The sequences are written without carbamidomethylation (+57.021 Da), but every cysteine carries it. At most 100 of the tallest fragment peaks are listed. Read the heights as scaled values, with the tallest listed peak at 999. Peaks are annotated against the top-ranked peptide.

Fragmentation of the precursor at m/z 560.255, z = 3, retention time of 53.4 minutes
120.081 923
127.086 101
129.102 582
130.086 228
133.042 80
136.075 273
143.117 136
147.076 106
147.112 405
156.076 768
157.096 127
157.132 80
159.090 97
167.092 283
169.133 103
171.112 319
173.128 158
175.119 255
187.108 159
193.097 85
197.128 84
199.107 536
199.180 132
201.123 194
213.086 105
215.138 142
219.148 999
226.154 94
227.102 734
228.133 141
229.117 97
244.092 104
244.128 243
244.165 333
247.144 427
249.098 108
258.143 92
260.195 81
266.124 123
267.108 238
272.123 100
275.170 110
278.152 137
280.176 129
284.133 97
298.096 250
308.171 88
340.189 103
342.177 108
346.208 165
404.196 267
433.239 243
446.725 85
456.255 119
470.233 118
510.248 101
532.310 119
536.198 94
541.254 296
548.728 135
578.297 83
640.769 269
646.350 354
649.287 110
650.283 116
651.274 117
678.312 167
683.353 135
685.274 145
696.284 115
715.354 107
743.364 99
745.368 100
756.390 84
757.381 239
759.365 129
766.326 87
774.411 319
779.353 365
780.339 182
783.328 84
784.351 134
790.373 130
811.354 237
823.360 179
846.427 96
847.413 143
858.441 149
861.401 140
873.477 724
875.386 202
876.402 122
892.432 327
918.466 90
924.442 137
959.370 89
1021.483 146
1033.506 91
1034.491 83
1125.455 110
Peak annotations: 156.076 y1 +H | 284.133 y2 +Q | 470.233 y4 +SV | 959.370 y8 | 548.728 y9++ +H | 640.769 y11++ +PS | 783.328 y14++ +GVE | 171.112 b2 +LG | 266.124 y2-H2O | 267.108 y2-NH3 | 696.284 y12-H2O++ | 143.117 a2 | 133.042 Imm-C(cam)
Top hit: LGVEPSHDDCVSVQH
Assignment confidence: 0.90
Runners-up: nothing close
PTMs: only the fixed ones
Molecular formula: C69H107N21O26S
Monoisotopic mass: 1677.7417 Da
Share of listed intensity explained: 13%
Source protein: Hexokinase-1 (Hk1, P17710)
Taxon: Mus musculus
Observed mass: 1677.743 Da
Specificity: one end was not made by the enzyme

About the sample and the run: The sample derives from Mus musculus. The sample: genotype: wild type. Cleaved with trypsin. Spectra from Q Exactive Plus, fragmentation method HCD.